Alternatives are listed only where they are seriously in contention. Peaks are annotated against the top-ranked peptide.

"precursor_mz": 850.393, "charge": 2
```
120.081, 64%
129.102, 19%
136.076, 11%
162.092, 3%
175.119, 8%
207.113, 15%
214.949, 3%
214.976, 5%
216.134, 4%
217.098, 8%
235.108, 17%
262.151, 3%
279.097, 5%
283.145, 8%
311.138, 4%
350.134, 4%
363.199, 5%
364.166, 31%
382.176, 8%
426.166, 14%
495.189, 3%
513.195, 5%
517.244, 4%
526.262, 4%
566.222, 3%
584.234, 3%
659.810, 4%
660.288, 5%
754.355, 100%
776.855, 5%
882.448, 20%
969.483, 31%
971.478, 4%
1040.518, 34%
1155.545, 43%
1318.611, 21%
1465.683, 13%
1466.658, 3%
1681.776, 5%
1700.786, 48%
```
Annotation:
y1	175.119
y2	262.151
y3	363.199
y4	526.262
y6	754.355
y7	882.448
y8	969.483
y9	1040.518
y10	1155.545
y11	1318.611
y11^2	659.810
y12	1465.683
y13^2	776.855
b2	235.108
b3	382.176
b2-18	217.098
b3-18	364.166
b11-18^2	660.288
a2	207.113
internal SK	216.134
internal YD	279.097
internal FY-28	283.145
internal FY	311.138
internal YDA	350.134
internal FYD	426.166
internal SFYD	513.195
F immonium	120.081
Y immonium	136.076
First choice: FSFYDASKPMYTSR (0.99)
Modified residues: none | Molecular formula: C78H110N18O23S | Intensity explained: 83% | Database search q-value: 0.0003 | From protein: Glucose-1-phosphate adenylyltransferase (LOC100839765, I1GNL6) | Protein positions: 355-368 | Observed mass: 1698.771 Da | Residues the ladder does not order: P9-M10

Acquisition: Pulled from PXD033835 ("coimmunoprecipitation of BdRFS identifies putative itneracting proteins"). Species: Brachypodium distachyon. Recorded for this sample: material: leaf; health: healthy; extract: co-immunoprecipitation eluate, in-gel trypsin digest. Proteins were cut into peptides with trypsin. Instrument for these spectra: Q Exactive HF. These are deconvoluted peaks, so an ion of higher charge, the precursor included, can appear at its 1+ m/z.